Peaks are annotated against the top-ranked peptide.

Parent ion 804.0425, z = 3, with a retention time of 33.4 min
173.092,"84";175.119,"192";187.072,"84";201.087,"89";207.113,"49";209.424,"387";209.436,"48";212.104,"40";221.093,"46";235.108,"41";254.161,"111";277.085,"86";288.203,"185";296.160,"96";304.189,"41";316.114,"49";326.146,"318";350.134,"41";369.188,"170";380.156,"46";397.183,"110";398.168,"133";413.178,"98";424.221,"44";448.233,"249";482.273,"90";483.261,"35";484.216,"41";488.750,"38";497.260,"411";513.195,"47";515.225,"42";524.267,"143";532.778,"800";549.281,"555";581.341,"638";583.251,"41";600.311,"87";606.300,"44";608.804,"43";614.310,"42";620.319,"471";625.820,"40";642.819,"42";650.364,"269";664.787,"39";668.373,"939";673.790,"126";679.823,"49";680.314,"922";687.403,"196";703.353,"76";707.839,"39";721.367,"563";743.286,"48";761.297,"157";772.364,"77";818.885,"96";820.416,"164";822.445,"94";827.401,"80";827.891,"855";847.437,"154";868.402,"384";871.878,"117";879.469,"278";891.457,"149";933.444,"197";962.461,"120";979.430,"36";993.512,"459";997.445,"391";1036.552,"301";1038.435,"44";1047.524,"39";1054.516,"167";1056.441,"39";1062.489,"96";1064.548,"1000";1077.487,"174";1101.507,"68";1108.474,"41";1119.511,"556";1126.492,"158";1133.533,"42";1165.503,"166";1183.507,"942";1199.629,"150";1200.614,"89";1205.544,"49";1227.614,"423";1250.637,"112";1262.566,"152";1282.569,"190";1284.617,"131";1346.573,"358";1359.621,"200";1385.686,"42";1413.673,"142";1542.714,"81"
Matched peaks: 175.119 (y1 +R), 288.203 (y2 +L), 448.233 (y3 +C[Carbamidomethyl]), 549.281 (y4 +T), 620.319 (y5 +A), 721.367 (y6 +T), 868.402 (y7 +M[Oxidation]), 997.445 (y8 +E), 1126.492 (y9 +E), 1183.507 (y10 +G), 1346.573 (y11 +Y), 673.790 (y11 2+), 871.878 (y16 2+), 254.161 (b2 +RP), 369.188 (b3 +D), 482.273 (b4 +I), 581.341 (b5 +V), 668.373 (b6 +S), 822.445 (b8 +PG), 879.469 (b9 +G), 993.512 (b10 +N), 497.260 (b10 2+), 1064.548 (b11 +A), 532.778 (b11 2+), 1227.614 (b12 +Y), 614.310 (b12 2+), 642.819 (b13 2+ +G), 1413.673 (b14 +E), 1542.714 (b15 +E), 703.353 (y6-H2O), 933.444 (y8-CH4SO), 979.430 (y8-H2O), 1062.489 (y9-CH4SO), 1108.474 (y9-H2O), 1119.511 (y10-CH4SO), 1165.503 (y10-H2O), 583.251 (y10-H2O 2+), 1282.569 (y11-CH4SO), 664.787 (y11-H2O 2+), 650.364 (b6-H2O), 488.750 (b10-NH3 2+), 1047.524 (b11-NH3), 524.267 (b11-NH3 2+), 1036.552 (a11), 1385.686 (a14), 173.092 (int. TA), 187.072 (int. GE), 207.113 (int. AY-CO), 212.104 (int. PGG), 221.093 (int. YG), 235.108 (int. AY), 277.085 (int. EM[Oxidation]), 316.114 (int. GEE), 326.146 (int. PGGN), 350.134 (int. YGE), 397.183 (int. PGGNA)
Match: RPDIVSPGGNAYGEEM[Oxidation]TATC[Carbamidomethyl]LR
Reliability: 0.99
Modified residues: oxidation on M16 and carbamidomethylation on C20 | Molecular formula: C99H160N30O36S2 | Calculated monoisotopic mass: 2409.1053 Da | Error: +0.2 ppm | Cleavages seen: 19 of 21 | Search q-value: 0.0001 | Species: Synechocystis sp.

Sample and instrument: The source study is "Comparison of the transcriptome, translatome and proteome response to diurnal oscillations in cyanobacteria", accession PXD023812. Taxonomy: Synechocystis sp. PCC 6803 substr. GT-I. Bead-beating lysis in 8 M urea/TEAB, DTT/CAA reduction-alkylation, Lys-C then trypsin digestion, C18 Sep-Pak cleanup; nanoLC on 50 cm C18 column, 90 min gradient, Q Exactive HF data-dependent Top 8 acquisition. Sample details: strain: PCC 6803 substrain GT-I; material: cells; medium: BG-11; setting: turbidostat photobioreactor, artificial day-night light regime, 7% CO2. Cleaved with trypsin. Peptides were fragmented with HCD and the spectra were recorded on Q Exactive HF.